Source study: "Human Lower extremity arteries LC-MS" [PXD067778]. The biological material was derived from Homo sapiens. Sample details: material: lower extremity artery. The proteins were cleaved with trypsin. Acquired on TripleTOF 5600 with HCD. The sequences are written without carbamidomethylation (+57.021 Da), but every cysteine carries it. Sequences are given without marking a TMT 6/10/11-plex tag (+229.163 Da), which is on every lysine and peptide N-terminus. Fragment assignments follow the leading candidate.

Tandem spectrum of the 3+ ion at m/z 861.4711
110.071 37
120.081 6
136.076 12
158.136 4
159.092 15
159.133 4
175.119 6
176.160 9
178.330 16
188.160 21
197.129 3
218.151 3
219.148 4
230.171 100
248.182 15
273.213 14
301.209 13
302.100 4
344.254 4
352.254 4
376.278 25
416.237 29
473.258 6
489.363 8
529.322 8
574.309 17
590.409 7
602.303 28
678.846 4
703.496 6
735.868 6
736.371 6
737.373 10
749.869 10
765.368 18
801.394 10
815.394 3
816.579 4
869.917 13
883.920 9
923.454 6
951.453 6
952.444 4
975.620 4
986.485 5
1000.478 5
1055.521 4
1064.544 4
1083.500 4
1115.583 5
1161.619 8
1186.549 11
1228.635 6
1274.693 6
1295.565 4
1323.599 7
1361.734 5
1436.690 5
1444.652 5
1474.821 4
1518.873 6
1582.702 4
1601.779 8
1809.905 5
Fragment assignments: none made
Candidate peptides: unassigned